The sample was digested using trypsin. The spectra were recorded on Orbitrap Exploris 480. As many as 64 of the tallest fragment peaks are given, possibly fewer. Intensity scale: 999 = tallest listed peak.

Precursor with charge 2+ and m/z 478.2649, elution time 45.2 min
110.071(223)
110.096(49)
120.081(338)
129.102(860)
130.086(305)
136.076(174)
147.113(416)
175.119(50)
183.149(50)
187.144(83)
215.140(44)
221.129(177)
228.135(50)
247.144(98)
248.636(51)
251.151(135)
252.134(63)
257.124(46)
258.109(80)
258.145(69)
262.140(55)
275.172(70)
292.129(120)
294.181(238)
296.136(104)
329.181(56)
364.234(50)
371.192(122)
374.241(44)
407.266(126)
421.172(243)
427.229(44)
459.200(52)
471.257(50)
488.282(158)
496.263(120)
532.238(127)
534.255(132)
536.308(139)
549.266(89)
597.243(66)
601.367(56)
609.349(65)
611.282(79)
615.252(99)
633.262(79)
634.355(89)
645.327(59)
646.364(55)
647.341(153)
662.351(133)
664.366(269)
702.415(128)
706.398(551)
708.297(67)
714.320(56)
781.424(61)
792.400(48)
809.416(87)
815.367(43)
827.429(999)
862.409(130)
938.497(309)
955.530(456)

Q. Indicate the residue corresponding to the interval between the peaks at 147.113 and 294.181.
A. The gap comes to 147.068. The residue that fits is phenylalanine (F), residue mass 147.068.

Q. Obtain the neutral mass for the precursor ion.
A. Computed: 954.515 Da. Method: (m/z − 1.00728) × 2.

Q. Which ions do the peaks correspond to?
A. 147.113 (y1 +K), 294.181 (y2 +F), 407.266 (y3 +L), 536.308 (y4 +E), 664.366 (y5 +Q), 827.429 (y6 +Y), 549.266 (b4), 662.351 (b5 +L), 809.416 (b6 +F), 129.102 (y1-H2O), 130.086 (y1-NH3), 647.341 (y5-NH3), 532.238 (b4-NH3), 645.327 (b5-NH3), 792.400 (b6-NH3), 634.355 (a5), 781.424 (a6), 955.530 (precursor), 371.192 (int(QEL)), 421.172 (int(YQE)), 534.255 (int(YQEL)), 120.081 (Imm-F), 136.076 (Imm-Y)

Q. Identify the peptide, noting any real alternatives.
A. KYQELFK, 0.99
Another precursor seems to contribute: TGHYSSVTINVQK, 3+, precursor 478.58. Ions: 275.172 (y2), 296.136 (b3), 374.241 (y3), 459.200 (b4), 488.282 (y4), 601.367 (y5), 633.262 (b6), 702.415 (y6)